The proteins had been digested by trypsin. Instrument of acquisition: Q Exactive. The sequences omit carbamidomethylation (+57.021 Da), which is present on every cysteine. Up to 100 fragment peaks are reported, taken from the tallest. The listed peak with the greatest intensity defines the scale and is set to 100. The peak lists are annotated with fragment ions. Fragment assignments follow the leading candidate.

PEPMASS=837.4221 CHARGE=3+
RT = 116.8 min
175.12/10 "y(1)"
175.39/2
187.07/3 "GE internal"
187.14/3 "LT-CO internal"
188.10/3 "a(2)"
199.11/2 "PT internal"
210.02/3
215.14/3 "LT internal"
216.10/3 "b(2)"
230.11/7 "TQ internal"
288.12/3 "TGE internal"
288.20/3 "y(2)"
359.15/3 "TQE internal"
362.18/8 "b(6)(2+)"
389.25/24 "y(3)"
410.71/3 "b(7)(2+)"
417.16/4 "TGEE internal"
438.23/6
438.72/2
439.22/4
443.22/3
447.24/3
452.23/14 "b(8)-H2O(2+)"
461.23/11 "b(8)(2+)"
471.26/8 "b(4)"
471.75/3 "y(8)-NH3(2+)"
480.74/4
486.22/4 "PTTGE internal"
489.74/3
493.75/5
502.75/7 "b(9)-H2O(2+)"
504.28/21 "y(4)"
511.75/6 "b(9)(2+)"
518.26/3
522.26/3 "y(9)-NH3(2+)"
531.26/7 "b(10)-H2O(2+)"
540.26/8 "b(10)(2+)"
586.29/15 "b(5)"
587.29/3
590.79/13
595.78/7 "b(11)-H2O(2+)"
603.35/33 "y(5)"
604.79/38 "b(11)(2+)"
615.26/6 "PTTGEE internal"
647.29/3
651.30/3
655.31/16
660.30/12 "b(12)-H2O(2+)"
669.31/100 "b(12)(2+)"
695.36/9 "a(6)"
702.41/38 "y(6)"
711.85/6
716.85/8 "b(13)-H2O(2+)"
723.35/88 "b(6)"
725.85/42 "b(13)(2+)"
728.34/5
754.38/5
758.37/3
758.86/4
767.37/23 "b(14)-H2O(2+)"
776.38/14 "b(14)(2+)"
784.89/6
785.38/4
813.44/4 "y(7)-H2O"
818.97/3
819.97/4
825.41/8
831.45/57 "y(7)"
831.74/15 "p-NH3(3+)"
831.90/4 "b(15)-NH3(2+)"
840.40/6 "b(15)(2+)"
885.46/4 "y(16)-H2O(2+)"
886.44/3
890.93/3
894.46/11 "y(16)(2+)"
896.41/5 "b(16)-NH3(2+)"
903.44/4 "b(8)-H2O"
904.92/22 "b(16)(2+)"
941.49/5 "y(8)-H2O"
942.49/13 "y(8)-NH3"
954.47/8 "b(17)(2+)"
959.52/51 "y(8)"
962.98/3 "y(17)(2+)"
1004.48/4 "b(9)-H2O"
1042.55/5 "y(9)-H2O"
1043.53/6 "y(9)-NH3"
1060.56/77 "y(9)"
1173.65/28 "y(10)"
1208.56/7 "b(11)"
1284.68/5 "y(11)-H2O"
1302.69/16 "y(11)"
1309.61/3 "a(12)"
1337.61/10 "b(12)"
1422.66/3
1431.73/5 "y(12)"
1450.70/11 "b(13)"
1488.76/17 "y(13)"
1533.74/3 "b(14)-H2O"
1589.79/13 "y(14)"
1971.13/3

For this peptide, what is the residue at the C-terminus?
Arginine, written R.

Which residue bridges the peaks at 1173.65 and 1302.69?
They sit 129.04 apart, and that matches glutamate (E) (residue mass 129.04).

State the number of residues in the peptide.
Length: 22 residues.

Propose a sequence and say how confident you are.
1) NTVRDHPTTGEELTQEVVDTIR: 99%

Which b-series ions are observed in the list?
b2, b4, b5, b6, b7, b8, b9, b10, b11, b12, b13, b14, b15, b16 and b17.